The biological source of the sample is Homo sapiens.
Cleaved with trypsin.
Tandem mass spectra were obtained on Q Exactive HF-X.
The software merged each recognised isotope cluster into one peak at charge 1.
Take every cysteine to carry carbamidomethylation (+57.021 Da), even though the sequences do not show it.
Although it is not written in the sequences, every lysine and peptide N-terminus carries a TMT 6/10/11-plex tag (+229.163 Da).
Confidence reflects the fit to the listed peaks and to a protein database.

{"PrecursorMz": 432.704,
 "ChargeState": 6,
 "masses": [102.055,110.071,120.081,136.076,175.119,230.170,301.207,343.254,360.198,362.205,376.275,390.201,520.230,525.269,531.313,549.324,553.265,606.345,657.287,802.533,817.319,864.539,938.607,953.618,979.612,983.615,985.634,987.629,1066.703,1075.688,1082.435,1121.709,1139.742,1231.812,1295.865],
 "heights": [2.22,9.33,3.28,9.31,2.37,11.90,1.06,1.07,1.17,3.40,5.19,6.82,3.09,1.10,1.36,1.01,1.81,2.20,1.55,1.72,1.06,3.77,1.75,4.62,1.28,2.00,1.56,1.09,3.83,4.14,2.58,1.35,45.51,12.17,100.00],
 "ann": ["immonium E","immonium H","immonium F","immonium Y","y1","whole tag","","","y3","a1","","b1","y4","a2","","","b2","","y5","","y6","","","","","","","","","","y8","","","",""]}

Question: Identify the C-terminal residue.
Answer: Arginine, i.e. R.

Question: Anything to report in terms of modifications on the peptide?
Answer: No, nothing to report.

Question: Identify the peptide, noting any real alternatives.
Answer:
#1 CYEAFDKHHQCHCNAR: firm, 99%

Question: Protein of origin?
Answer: Uridylate-specific endoribonuclease (ENDOU, P21128), residues 94 to 109.

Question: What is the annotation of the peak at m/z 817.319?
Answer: mz=817.319; ion=y6; description=the last 6 residues (CHCNAR), charge 1+

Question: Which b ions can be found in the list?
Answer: b1 and b2.